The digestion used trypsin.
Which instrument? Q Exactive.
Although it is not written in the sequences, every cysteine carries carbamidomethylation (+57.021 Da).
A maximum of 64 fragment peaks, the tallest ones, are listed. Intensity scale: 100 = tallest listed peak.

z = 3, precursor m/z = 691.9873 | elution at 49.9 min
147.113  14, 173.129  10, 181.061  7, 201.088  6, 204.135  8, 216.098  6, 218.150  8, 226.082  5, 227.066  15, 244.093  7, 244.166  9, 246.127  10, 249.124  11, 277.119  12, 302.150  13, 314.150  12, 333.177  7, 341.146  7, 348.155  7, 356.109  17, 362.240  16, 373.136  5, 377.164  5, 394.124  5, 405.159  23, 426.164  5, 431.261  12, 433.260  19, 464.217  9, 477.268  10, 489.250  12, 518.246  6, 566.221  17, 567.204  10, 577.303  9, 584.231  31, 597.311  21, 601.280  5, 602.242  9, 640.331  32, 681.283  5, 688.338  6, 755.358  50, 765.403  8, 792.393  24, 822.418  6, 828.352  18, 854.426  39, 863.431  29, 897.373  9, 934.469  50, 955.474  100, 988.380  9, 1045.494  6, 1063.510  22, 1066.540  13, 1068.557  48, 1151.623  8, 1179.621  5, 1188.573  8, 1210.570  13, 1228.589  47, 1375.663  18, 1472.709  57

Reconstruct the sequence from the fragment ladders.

With m/z 691.9873 and charge 3+, the precursor has a neutral mass of 2072.940 Da.

y ladder, starting at 19.018 for water plus a proton, read from the C-terminus:
y1 147.113: +128.095 = K
y3 362.240: +215.127 = maybe K + S; order not shown
y4 477.268: +115.028 = D
y5 640.331: +163.063 = Y
y6 755.358: +115.027 = D
y7 854.426: +99.068 = V
y8 955.474: +101.048 = T
y9 1068.557: +113.083 = L/I
y10 1228.589: +160.032 = C(+57.02)
y11 1375.663: +147.074 = F
y12 1472.709: +97.046 = P
What is left from the last y ion to MH+: 601.24 = a gap, not read here

From a start of one proton (1.007), the b ions read from the N-terminal end:
b2 244.093: +243.086 = maybe D + Q, or E + N, or G + W; order not shown
b3 373.136: +129.043 = E
b? 602.242: +229.106 = maybe Q + T; order not shown

That gives <243.086>E<229.106>PFCLTVDYD<215.127>K; these steps do not settle the rest. L stands for leucine or isoleucine, which have the same mass.

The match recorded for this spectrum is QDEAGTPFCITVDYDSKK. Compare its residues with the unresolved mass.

243.086: QD, 243.086 by calculation
229.106: AGT, 229.106 by calculation
215.127: SK, 215.127 by calculation
The whole peptide comes to 2072.936 Da, against 2072.940 measured.

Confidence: very strong
Identified fragments: y8 955.474 | y12 1472.709 | y6 755.358 | y9 1068.557 | y10 1228.589 | y7 854.426 | y5 640.331 | b6-H2O 584.231 | PFC internal 405.159 | b8-H2O 828.352 | y11 1375.663 | b3-NH3 356.109 | y3 362.240 | b2-NH3 227.066 | y1 147.113 | y10-H2O 1210.570 | y4 477.268 | b6 602.242 | b9-H2O 988.380 | b2 244.093 | PFCI internal 518.246 | a2 216.098 | y11 2+ 688.338 | EA internal 201.088 | b3 373.136 | b2-H2O 226.082 | DYD internal 394.124 | b4-H2O 426.164 | b7-H2O 681.283
Likely interfering peptide: ATFEAASQLMDAK (2+), giving y2 218.150 | y3 333.177 | y4 464.217 | y5 577.303 | y7 792.393 | y8 863.431 | y9 934.469 | y10 1063.510